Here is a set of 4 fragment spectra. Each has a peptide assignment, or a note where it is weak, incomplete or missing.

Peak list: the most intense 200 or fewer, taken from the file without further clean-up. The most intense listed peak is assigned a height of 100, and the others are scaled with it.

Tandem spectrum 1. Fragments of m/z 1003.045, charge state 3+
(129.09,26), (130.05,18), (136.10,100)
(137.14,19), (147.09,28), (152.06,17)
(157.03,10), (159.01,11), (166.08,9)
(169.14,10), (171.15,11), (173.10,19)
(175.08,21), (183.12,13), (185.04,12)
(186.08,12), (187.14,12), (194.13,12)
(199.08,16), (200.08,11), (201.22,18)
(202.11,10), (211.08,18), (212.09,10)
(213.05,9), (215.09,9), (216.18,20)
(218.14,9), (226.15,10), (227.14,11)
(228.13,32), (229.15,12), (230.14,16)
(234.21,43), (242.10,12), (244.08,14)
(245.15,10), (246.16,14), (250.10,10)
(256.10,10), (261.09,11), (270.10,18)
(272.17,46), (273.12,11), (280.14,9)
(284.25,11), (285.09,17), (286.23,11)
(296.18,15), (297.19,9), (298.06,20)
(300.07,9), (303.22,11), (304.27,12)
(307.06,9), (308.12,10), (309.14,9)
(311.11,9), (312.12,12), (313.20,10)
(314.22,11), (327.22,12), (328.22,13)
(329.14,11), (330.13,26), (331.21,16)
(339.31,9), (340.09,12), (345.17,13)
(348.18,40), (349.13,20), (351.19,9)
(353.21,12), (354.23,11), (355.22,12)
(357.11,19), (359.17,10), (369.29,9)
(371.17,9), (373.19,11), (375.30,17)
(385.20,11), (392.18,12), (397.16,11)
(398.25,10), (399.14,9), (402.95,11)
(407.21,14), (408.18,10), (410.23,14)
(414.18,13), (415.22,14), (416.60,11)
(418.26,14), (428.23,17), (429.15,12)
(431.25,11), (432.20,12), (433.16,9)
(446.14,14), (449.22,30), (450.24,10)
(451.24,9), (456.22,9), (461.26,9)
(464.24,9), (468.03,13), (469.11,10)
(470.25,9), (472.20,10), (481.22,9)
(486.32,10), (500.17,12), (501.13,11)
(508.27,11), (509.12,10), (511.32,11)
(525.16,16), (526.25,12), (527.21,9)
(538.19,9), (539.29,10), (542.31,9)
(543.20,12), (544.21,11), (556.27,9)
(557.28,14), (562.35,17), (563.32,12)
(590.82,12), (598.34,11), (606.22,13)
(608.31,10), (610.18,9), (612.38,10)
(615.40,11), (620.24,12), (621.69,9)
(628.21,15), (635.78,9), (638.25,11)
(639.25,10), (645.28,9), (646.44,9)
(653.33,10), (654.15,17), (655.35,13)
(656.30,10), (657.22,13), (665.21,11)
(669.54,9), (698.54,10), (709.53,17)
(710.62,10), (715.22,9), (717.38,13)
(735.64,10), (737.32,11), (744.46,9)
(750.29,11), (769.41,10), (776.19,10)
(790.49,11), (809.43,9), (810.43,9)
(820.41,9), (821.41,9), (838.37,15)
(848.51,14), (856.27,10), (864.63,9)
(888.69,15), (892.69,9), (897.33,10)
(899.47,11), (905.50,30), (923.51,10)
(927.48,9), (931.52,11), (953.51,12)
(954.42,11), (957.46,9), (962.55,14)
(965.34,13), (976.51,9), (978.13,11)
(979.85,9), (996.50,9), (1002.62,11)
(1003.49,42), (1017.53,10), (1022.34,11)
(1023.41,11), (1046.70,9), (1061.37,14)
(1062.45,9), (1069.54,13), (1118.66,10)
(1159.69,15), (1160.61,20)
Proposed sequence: unassigned

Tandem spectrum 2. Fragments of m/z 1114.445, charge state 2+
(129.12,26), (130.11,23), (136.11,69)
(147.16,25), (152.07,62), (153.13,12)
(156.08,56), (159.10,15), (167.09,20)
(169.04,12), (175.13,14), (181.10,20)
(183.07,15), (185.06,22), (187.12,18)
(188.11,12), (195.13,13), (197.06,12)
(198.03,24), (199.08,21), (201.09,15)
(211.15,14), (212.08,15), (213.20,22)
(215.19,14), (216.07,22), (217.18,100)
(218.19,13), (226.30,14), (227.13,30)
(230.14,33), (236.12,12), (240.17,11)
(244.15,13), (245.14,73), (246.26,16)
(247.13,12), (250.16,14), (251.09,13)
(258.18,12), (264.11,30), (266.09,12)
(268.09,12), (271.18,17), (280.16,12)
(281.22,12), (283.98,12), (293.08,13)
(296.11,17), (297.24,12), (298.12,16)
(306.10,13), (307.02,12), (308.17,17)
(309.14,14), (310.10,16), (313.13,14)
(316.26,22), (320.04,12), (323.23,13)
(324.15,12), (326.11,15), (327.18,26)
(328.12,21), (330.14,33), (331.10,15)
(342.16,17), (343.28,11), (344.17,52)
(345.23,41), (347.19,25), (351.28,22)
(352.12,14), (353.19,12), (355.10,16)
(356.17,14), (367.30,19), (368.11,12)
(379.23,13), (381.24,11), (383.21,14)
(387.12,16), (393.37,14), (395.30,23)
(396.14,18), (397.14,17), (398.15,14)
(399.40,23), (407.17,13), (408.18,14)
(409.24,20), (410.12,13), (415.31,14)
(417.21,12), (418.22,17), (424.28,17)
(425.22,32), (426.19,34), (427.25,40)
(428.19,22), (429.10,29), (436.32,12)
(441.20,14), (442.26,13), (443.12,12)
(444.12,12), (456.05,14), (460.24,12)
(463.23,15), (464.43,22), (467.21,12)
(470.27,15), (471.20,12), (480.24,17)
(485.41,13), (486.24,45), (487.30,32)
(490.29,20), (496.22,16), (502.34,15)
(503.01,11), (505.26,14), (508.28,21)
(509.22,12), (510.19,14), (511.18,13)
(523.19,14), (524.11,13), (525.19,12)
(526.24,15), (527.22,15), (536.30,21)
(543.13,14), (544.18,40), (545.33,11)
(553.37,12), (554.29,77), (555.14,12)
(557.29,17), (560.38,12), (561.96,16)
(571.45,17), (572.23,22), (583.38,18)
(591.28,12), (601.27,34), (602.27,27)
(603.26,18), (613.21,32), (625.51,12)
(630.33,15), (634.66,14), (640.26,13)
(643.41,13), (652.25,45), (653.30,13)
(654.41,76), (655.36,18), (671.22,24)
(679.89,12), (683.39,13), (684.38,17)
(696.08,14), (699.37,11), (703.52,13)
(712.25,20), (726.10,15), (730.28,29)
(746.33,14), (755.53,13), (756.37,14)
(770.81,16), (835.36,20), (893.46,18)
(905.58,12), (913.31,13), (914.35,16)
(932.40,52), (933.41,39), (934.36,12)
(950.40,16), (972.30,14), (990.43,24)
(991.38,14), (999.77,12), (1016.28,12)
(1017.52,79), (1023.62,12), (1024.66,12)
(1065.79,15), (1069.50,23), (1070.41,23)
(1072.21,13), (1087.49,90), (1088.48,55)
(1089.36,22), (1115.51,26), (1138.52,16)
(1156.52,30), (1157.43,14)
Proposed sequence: QSEPFVASQS(ph)PPYEDGSADH, 70% / QSEPFVAS(ph)QSPPYEDGSADH, 25%
Protein: Potassium channel subfamily K member 1 (Kcnk1, O08581); Location: 317-336
Identified fragments (best match): imm(Y) 136.11, y1 156.08, b2 216.07, y2 271.18, b3-H2O 327.18, y3 342.16, b4-NH3 425.22, b4 442.26, y5 486.24, y10^2 544.18, b5-NH3 572.23, y6 601.27, y7 730.28, y9 990.43, y9 13C 991.38, y10 1087.49, y10 13C 1088.48, y11-H3PO4 1156.52, y11-H3PO4 13C 1157.43

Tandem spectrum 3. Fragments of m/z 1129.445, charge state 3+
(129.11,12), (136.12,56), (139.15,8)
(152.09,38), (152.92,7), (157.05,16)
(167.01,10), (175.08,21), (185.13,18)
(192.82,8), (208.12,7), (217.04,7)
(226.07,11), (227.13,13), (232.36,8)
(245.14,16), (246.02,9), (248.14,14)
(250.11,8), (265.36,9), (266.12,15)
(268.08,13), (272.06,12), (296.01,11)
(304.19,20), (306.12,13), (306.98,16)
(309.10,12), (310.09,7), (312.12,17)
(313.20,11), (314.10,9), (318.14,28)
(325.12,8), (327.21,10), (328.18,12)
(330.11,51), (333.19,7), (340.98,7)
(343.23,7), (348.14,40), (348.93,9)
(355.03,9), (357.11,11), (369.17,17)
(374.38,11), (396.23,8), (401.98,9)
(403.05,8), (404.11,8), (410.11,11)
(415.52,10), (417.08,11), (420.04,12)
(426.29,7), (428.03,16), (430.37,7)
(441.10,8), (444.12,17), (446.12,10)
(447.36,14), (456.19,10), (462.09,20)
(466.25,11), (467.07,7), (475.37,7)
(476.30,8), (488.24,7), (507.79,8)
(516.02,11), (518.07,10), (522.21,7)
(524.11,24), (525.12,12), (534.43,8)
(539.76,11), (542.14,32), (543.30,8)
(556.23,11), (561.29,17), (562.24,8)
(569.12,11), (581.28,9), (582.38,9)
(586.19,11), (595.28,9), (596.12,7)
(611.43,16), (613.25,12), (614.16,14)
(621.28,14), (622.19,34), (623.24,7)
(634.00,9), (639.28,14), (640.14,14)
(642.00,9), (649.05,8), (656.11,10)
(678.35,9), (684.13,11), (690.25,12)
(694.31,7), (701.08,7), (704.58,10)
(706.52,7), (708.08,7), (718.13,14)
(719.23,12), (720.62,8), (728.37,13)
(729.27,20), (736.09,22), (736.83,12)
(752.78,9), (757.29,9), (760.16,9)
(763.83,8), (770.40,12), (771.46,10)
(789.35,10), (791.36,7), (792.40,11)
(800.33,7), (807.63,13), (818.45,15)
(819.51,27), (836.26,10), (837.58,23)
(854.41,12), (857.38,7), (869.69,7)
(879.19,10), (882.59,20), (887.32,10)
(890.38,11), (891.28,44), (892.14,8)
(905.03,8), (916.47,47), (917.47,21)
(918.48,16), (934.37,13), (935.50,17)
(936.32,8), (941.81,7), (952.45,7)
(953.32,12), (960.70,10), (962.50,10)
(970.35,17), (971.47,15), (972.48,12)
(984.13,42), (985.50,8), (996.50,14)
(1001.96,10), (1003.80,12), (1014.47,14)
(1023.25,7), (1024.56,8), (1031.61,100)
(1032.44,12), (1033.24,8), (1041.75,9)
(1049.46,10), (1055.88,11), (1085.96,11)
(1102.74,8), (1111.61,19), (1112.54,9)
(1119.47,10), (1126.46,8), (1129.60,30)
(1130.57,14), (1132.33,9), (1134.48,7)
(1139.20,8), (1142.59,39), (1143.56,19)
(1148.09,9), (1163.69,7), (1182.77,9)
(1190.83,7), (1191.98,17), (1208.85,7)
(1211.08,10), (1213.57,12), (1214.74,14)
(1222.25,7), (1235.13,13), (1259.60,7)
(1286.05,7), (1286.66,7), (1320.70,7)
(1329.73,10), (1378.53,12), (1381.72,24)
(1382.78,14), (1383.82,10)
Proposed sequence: not identified

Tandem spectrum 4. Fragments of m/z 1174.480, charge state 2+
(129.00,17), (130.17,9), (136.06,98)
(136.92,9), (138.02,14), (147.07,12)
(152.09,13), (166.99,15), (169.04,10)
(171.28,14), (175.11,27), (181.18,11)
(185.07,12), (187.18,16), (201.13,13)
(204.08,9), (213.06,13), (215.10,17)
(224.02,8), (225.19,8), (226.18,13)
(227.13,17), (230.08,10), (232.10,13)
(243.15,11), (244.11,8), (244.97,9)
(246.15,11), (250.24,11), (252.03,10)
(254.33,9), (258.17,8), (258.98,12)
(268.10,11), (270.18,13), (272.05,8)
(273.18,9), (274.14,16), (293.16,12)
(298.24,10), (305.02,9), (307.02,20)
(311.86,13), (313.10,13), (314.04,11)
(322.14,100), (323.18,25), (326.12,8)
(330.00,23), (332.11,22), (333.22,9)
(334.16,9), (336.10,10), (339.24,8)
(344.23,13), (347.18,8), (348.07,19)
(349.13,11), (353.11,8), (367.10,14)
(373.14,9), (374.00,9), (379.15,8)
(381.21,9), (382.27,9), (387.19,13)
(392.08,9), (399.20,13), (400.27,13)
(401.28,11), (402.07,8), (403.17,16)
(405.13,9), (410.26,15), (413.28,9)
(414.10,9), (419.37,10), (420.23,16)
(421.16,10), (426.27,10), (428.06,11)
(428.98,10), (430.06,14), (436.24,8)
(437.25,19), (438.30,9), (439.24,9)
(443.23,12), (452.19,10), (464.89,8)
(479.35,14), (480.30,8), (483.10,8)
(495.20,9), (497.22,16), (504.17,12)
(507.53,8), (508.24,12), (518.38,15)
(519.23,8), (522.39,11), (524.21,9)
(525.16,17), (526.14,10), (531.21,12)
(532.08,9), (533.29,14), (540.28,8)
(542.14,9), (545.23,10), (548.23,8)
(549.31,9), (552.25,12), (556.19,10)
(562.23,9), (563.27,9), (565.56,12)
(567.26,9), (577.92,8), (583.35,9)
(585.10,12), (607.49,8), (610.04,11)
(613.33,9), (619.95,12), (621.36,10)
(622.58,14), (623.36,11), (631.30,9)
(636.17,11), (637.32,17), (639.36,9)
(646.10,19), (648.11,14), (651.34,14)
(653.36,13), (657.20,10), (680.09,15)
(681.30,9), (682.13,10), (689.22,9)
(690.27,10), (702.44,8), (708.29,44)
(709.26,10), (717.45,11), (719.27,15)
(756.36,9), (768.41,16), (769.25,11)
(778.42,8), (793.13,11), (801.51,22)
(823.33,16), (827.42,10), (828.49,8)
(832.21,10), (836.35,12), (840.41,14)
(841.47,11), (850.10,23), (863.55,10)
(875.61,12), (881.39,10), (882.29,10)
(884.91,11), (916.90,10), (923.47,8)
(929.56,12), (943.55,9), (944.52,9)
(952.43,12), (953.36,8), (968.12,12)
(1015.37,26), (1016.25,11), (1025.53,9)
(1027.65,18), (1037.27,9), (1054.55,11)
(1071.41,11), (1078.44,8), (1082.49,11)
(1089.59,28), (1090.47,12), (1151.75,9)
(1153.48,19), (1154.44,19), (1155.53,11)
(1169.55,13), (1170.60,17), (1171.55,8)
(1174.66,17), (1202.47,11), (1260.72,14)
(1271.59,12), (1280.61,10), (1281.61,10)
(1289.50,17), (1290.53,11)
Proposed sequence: LSTT(ph)PS(ph)PTNSLHEDGVDDFR, 20% / LST(ph)TPS(ph)PTNSLHEDGVDDFR, 20% / LSTTPS(ph)PT(ph)NSLHEDGVDDFR, 10% / LSTTPS(ph)PTNS(ph)LHEDGVDDFR, 10% / something else, 40%
Identified fragments (best match): y1 175.11, b2 201.13, a3 274.14, y2 322.14, y3 437.25, b4 483.10, y4 552.25, b5-H2O 562.23, y5 651.34, y12^2 702.44, y6 708.29, y6 13C 709.26, y7 823.33, y8 952.43, y8 13C 953.36, y10 1202.47, y11 1289.50, y11 13C 1290.53

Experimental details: The sample was prepared from Mus musculus. Instrument: Orbitrap Fusion Lumos. Fragment masses are of low resolution, good to about 0.5 m/z.